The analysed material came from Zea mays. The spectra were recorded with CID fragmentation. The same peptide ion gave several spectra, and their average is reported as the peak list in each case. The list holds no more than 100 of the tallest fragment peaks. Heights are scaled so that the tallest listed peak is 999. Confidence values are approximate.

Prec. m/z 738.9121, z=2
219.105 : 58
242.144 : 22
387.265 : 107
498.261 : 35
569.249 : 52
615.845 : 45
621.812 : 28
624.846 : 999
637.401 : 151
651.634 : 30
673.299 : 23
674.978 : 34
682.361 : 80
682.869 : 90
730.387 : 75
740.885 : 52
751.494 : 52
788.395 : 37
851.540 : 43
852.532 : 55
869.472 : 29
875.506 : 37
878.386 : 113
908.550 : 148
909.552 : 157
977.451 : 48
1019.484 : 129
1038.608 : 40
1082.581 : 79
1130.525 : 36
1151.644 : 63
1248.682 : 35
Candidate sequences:
- LDPNEGTLHILVR - 0.99
Modifications: none
Cleavages seen: 8 of 12
Residues whose order the peaks leave open: N4-E5, T7-L8, L11-R13
Ion assignments:
387.265,y3
637.401,y5
851.540,y7
908.550,y8
1151.644,y10
1248.682,y11
624.846,y11++
682.361,y12++
569.249,b5
977.451,b9
615.845,y11-H2O++
730.387,precursor-NH3++
682.869,y12++ isotope
909.552,y8 isotope